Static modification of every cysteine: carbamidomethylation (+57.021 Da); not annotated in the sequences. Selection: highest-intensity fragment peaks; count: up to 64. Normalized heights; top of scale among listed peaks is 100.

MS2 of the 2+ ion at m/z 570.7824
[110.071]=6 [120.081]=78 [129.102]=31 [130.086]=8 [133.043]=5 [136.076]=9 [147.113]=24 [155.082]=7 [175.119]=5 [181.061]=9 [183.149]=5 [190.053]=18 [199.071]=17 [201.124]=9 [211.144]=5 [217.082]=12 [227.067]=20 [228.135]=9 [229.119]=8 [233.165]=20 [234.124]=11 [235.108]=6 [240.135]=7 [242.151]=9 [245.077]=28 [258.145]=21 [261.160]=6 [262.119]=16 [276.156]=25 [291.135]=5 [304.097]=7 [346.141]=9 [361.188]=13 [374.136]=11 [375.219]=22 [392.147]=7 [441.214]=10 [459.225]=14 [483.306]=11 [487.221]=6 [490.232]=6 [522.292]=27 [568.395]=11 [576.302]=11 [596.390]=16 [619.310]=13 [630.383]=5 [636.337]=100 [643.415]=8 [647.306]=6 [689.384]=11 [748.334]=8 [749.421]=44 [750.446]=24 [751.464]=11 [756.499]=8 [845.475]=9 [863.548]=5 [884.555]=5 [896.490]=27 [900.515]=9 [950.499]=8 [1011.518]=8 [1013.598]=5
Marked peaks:
| m/z | ion |
|---|---|
| 147.113 | y1 |
| 276.156 | y2 |
| 522.292 | y4 |
| 636.337 | y5 |
| 749.421 | y6 |
| 896.490 | y7 |
| 1011.518 | y8 |
| 245.077 | b2 |
| 392.147 | b3 |
| 129.102 | y1-H2O |
| 130.086 | y1-NH3 |
| 258.145 | y2-H2O |
| 619.310 | y5-NH3 |
| 227.067 | b2-H2O |
| 374.136 | b3-H2O |
| 487.221 | b4-H2O |
| 748.334 | b6-H2O |
| 217.082 | a2 |
| 201.124 | int. VE-CO |
| 228.135 | int. IN |
| 229.119 | int. VE |
| 233.165 | int. FI-CO |
| 234.124 | int. NF-CO |
| 261.160 | int. FI |
| 262.119 | int. NF |
| 361.188 | int. NFV |
| 490.232 | int. DFIN |
| 120.081 | immonium F |
Proposed sequence: EDFINFVEK - confident
Formula: C53H77N11O17; Theoretical neutral mass: 1139.5499 Da; Precursor error: +0.3 ppm; Backbone bonds with an ion: 7 of 8; Stretches of unproven order: F6-V7
Another precursor seems to contribute: VRVQLPGLSQELLQK [z=3] - b4 483.306, b5 596.390, y5 630.383, y7 845.475, b8 863.548

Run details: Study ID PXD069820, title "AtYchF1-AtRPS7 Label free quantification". The sample analysed here came from Arabidopsis thaliana. Conditions of this sample: material: whole seedlings; time: 11 days old. Digested with trypsin. For these measurements the instrument was Orbitrap Fusion Lumos and fragmentation was done by HCD.